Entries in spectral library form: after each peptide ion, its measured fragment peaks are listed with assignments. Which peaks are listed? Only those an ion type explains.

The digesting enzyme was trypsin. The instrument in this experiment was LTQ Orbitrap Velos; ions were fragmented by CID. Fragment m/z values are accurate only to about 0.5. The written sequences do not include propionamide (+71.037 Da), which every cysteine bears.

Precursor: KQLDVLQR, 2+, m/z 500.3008
1) m/z: 175.13, rel: 3, assignment: y1
2) m/z: 239.19, rel: 10, assignment: b2-H2O
3) m/z: 240.11, rel: 12, assignment: b2-NH3
4) m/z: 303.12, rel: 6, assignment: y2
5) m/z: 353.21, rel: 4, assignment: b3-NH3
6) m/z: 370.32, rel: 5, assignment: b3
7) m/z: 416.29, rel: 15, assignment: y3
8) m/z: 417.27, rel: 3, assignment: y3 13C
9) m/z: 427.43, rel: 35, assignment: y7-H2O^2
10) m/z: 436.43, rel: 8, assignment: y7^2
11) m/z: 468.24, rel: 3, assignment: b4-NH3
12) m/z: 485.37, rel: 18, assignment: b4
13) m/z: 491.21, rel: 33, assignment: parent-H2O^2
14) m/z: 515.39, rel: 33, assignment: y4
15) m/z: 516.36, rel: 7, assignment: y4 13C
16) m/z: 584.42, rel: 5, assignment: b5
17) m/z: 630.44, rel: 33, assignment: y5
18) m/z: 631.39, rel: 8, assignment: y5 13C
19) m/z: 697.49, rel: 6, assignment: b6
20) m/z: 743.51, rel: 85, assignment: y6
21) m/z: 744.50, rel: 23, assignment: y6 13C
22) m/z: 825.50, rel: 6, assignment: b7
23) m/z: 853.59, rel: 5, assignment: y7-H2O
24) m/z: 854.53, rel: 13, assignment: y7-NH3
25) m/z: 855.59, rel: 4, assignment: y7-NH3 13C
26) m/z: 871.56, rel: 100, assignment: y7
27) m/z: 872.57, rel: 36, assignment: y7 13C
Confidence in the match: confident

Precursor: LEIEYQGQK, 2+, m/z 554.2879
1) m/z: 215.10, rel: 16, assignment: a2
2) m/z: 243.06, rel: 35, assignment: b2
3) m/z: 332.20, rel: 7, assignment: y3
4) m/z: 356.24, rel: 6, assignment: b3
5) m/z: 433.35, rel: 20, assignment: y7^2
6) m/z: 460.28, rel: 5, assignment: y4
7) m/z: 467.29, rel: 2, assignment: b4-H2O
8) m/z: 485.28, rel: 9, assignment: b4
9) m/z: 486.28, rel: 2, assignment: b4 13C
10) m/z: 497.86, rel: 4, assignment: y8^2
11) m/z: 545.10, rel: 13, assignment: parent-H2O^2
12) m/z: 623.35, rel: 24, assignment: y5
13) m/z: 624.38, rel: 7, assignment: y5 13C
14) m/z: 648.34, rel: 4, assignment: b5
15) m/z: 752.40, rel: 38, assignment: y6
16) m/z: 753.39, rel: 10, assignment: y6 13C
17) m/z: 776.41, rel: 6, assignment: b6
18) m/z: 848.46, rel: 5, assignment: y7-NH3
19) m/z: 849.51, rel: 2, assignment: y7-NH3 13C
20) m/z: 865.47, rel: 100, assignment: y7
21) m/z: 866.48, rel: 32, assignment: y7 13C
22) m/z: 961.49, rel: 6, assignment: b8
23) m/z: 962.45, rel: 4, assignment: b8 13C
24) m/z: 994.54, rel: 4, assignment: y8
Confidence in the match: confident